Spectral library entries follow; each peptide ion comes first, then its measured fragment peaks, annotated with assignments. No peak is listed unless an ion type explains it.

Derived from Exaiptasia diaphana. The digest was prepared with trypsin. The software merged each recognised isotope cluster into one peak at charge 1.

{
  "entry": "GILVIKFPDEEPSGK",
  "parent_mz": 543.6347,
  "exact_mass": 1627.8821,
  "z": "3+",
  "mz": [120.081, 129.102, 143.118, 171.112, 185.164, 213.160, 242.187, 284.197, 388.220, 488.325, 567.275, 858.383, 1005.453, 1133.552, 1246.633, 1458.779],
  "intensity": [23, 45, 67, 11, 21, 17, 13, 28, 30, 7, 11, 100, 67, 10, 33, 74],
  "ann": ["Imm-F", "y1-18", "a2", "b2", "internal LV-28", "internal LV", "internal IK", "b3", "y4", "internal VIKF", "y10(2+)", "y8", "y9", "y10", "y11", "y13"]
}
Confidence: almost certain